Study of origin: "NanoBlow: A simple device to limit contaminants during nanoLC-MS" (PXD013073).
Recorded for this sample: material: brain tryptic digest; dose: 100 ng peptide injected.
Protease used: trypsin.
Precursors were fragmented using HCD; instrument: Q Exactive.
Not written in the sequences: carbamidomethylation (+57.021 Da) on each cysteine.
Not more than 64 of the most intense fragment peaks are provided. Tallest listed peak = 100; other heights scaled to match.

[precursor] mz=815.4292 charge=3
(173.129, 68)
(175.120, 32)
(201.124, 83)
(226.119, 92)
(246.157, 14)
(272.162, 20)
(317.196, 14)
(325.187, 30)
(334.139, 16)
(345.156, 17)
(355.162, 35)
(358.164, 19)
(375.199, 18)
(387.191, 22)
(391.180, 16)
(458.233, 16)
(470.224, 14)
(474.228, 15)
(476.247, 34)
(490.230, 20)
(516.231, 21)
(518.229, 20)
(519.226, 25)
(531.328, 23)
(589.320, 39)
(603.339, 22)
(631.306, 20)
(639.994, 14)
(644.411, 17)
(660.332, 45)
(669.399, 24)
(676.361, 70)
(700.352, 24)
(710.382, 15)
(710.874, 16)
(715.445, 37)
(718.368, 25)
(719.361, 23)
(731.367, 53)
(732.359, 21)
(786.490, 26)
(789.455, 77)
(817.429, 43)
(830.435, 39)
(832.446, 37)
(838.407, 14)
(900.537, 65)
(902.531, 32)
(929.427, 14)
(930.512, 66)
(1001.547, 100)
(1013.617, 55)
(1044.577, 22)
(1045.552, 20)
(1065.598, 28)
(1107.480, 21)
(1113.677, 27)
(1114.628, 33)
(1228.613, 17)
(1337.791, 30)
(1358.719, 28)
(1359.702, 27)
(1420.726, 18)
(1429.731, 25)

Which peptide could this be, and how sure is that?
M[Oxidation]AATQIDSLCPQVINAALTLAAR
Certainty: 99%

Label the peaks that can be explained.
y1 at 175.120 | y2 at 246.157 | y3 at 317.196 | y5 at 531.328 | y6 at 644.411 | y7 at 715.445 | y8 at 786.490 | y9 at 900.537 | y10 at 1013.617 | y13 at 1337.791 | y13^2+ at 669.399 | b5 at 519.226 | b10 at 1107.480 | b3-CH4SO at 226.119 | b9-H2O at 929.427

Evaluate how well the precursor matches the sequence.
The m/z calculates to 815.4260, so the error is +3.9 ppm.

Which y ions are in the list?
y1, y2, y3, y5, y6, y7, y8, y9, y10 and y13.